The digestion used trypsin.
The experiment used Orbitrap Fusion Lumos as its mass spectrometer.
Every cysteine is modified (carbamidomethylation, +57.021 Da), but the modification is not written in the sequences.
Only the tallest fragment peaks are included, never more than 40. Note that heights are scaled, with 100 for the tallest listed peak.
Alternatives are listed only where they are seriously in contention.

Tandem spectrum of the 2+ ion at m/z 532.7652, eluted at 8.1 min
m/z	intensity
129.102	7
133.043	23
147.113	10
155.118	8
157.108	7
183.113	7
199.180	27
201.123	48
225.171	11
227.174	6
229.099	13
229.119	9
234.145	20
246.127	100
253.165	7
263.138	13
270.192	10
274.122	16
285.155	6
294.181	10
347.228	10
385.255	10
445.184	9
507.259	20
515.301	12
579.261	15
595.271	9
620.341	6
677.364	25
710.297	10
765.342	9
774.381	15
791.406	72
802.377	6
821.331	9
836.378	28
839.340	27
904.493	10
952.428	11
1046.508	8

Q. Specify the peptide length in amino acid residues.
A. Length: 9 residues.

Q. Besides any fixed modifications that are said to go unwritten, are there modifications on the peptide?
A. The answer is no.

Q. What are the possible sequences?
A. CLNGLCLSK
Match confidence: 0.99

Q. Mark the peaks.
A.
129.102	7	y1-H2O
133.043	23	a1
147.113	10	y1
155.118	8	?
157.108	7	?
183.113	7	internal LS-H2O
199.180	27	?
201.123	48	internal LS
225.171	11	?
227.174	6	?
229.099	13	?
229.119	9	?
234.145	20	y2
246.127	100	a2
253.165	7	?
263.138	13	?
270.192	10	?
274.122	16	b2
285.155	6	internal LNG
294.181	10	?
347.228	10	y3
385.255	10	?
445.184	9	b4
507.259	20	y4
515.301	12	?
579.261	15	?
595.271	9	?
620.341	6	y5
677.364	25	y6
710.297	10	?
765.342	9	?
774.381	15	y7-NH3
791.406	72	y7
802.377	6	?
821.331	9	?
836.378	28	?
839.340	27	?
904.493	10	y8
952.428	11	?
1046.508	8	?

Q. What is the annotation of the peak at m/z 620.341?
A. The peak at m/z 620.341 is assigned to y5, which represents the last 5 residues (LCLSK), charge 1+.

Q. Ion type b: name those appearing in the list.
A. b2 and b4.